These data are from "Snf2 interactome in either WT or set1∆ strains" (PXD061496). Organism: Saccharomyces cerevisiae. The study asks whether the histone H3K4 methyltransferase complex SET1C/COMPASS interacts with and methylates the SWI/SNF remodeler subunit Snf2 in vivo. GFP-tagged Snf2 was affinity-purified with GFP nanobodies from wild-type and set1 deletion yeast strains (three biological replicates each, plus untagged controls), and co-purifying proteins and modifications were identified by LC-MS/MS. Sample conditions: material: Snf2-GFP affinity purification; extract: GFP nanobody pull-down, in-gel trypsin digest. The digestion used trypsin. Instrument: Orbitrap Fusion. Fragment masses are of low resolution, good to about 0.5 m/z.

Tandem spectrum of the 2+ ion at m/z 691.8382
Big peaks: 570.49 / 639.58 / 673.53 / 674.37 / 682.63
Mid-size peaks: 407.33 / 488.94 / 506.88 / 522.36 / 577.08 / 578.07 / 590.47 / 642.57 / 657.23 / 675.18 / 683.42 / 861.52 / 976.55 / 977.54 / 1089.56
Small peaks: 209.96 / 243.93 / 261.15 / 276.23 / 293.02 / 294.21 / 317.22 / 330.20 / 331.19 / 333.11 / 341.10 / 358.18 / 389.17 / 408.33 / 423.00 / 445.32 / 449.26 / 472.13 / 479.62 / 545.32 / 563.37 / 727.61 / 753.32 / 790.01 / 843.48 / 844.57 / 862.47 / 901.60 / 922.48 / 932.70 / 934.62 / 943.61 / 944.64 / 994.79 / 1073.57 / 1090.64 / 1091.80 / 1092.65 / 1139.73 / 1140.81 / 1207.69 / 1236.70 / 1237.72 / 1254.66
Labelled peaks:
mz,ion
294.21,y_2 +FK
861.52,y_7
976.55,y_8 +D
1139.73,y_9 +Y
570.49,y_9++
1089.56,b_9
545.32,b_9++
1236.70,b_10 +F
276.23,y_2-H2O
639.58,y_10-H2O++
389.17,b_3-H2O
407.33,y_3 or b_3
488.94,y_8++ or b_8++
522.36,y_4 or b_4
682.63,prec-H2O++
862.47,y_7 M+1
977.54,y_8 M+1
1090.64,b_9 M+1
1237.72,b_10 M+1
First choice: SRYDHTTDIFK, 99%
Mods: none
Chemical formula: C61H91N17O20
Precursor error: -0.6 ppm
Share of listed intensity explained: 38%
Cleavages seen: 5 of 10
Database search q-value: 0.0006
Protein match: Small ribosomal subunit protein mS35 (RSM24, Q03976)
Protein positions: 225-235
Precursor neutral mass: 1381.662 Da
Order taken from the database: S1-R2, H5-I9